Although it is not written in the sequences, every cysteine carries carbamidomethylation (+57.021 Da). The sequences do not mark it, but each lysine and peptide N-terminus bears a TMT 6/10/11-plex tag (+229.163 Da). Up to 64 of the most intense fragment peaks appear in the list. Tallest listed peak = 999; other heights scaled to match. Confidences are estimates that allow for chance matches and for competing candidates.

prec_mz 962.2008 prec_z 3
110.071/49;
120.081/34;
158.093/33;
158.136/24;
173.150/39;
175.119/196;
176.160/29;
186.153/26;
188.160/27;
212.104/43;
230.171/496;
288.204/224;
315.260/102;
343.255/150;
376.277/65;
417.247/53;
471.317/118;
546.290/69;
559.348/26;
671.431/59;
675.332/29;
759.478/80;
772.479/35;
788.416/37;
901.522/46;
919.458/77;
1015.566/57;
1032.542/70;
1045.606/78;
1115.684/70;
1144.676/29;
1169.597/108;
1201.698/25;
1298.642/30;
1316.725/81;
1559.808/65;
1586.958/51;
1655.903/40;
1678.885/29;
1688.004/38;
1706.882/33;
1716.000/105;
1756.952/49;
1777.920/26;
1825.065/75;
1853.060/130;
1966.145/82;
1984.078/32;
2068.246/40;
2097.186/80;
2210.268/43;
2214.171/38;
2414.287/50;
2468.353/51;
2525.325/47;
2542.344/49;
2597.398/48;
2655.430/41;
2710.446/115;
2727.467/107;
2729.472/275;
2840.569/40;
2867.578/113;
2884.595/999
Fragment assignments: 175.119 y1 +R; 288.204 y2 +L; 417.247 y3 +E; 546.290 y4 +E; 675.332 y5 +E; 788.416 y6 +L; 919.458 y7 +M; 1032.542 y8 +L; 1169.597 y9 +H; 1298.642 y10 +E; 1655.903 y11 +K; 1756.952 y12 +T; 1984.078 y14 +NL; 2214.171 y16 +TE; 2414.287 y18 +SL; 2542.344 y19 +Q; 343.255 b1 +L; 471.317 b2 +Q; 671.431 b4 +SL; 772.479 b5 +T; 901.522 b6 +E; 1015.566 b7 +N; 1586.958 b10 +LTK; 1716.000 b11 +E; 1853.060 b12 +H; 1966.145 b13 +L; 2097.186 b14 +M; 2210.268 b15 +L; 2468.353 b17 +EE; 2597.398 b18 +E; 158.093 y1-NH3; 2525.325 y19-NH3; 315.260 a1; 1688.004 a11; 1825.065 a12; 2884.595 p; 110.071 imm. H; 230.171 tag ion
Sequences that fit:
#1 LQSLTENLTKEHLMLEEELR (confidence 0.99)
Chemical formula: C120[13C]8H216N30[15N]2O40S
Precursor error: +0.8 ppm
Intensity explained: 72%

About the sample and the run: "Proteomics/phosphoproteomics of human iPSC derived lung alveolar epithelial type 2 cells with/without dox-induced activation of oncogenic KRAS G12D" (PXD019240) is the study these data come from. Species sampled: Homo sapiens. Experimental condition: strain: iPSC line with NKX2-1 GFP and SFTPC tdTomato reporters; material: iPSC-derived alveolar epithelial type 2 cells; genotype: doxycycline-inducible KRAS G12D in AAVS1; extract: whole proteome; tmt mix: doxycycline vs vehicle. Protease: trypsin. Analysis was carried out on Q Exactive HF-X. Fragment peaks have been charge-reduced to 1+ wherever their charge could be determined.